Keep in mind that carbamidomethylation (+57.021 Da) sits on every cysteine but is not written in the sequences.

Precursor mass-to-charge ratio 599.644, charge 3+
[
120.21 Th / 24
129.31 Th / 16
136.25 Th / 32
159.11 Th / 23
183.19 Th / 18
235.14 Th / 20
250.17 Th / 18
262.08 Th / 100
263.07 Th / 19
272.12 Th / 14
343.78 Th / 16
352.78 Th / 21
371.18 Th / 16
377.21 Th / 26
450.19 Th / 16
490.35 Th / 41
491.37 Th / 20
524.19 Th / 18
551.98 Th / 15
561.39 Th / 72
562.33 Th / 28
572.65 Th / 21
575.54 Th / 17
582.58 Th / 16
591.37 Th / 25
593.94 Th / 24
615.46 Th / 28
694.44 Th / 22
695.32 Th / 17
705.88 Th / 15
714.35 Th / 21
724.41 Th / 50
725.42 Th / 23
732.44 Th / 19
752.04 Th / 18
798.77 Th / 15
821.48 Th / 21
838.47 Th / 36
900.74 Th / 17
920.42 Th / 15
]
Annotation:
120.21  F immonium
136.25  Y immonium
262.08  y2
371.18  b3
377.21  y3
490.35  y4
561.39  y5
562.33  y5 13C
593.94  prec-H2O 3+
724.41  y6
725.42  y6 13C
732.44  b6
838.47  y7
Sequence: EKLDFVQVNYALDSR
Confidence in the match: secure
Mods: none | Calculated mass: 1795.9105 Da | Bond coverage: 8 of 14

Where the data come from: Biological source: Methylorubrum extorquens PA1. Conditions of this sample: strain: PA1; material: bacterial cells; setting: in planta (Arabidopsis thaliana phyllosphere). The proteins had been digested by trypsin. Acquisition: HCD on Orbitrap Fusion. MS2 resolution: low (0.5 m/z tolerance).